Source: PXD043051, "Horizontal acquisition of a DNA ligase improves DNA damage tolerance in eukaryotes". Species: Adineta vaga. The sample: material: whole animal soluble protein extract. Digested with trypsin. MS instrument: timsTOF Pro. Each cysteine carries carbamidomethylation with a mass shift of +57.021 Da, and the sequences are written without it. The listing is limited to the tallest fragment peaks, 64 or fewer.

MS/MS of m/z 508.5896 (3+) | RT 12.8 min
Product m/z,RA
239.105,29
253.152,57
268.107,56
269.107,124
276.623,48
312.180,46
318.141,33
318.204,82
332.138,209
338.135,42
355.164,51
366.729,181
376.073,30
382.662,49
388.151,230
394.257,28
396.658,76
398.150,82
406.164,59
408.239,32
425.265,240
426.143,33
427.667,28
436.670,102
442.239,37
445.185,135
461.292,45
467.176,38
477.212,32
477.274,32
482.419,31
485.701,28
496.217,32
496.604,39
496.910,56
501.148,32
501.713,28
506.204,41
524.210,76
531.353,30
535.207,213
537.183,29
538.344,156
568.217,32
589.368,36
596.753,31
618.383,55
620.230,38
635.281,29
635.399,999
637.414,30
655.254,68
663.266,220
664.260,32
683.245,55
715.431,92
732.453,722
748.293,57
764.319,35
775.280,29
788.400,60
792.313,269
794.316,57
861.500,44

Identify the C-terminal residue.
R, arginine.

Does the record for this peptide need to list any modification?
Negative.

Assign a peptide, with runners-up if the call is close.
HMHEQEPPIIHR
ID confidence: very strong

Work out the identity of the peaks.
{"y2": 312.180, "y3": 425.265, "y4": 538.344, "y5": 635.399, "y5²⁺": 318.204, "y6": 732.453, "y6²⁺": 366.729, "y7": 861.500, "b2": 269.107, "b3": 406.164, "b4": 535.207, "b4²⁺": 268.107, "b5": 663.266, "b5²⁺": 332.138, "b6": 792.313, "b6²⁺": 396.658, "b7²⁺": 445.185, "y3-NH3": 408.239, "y6-NH3": 715.431, "b3-H2O": 388.151, "b6-NH3": 775.280, "b7-NH3²⁺": 436.670, "a6": 764.319, "internal QEP": 355.164, "internal MHE": 398.150, "internal HEQE": 524.210}

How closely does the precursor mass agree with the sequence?
theoretical_mz=508.5894; error=+0.4 ppm.

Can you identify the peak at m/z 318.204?
For m/z 318.204, the assignment is y5²⁺: the last 5 residues (PIIHR), charge 2+.

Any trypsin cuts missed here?
Missed cleavages: none.

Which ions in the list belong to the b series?
b2, b3, b4, b5, b6 and b7.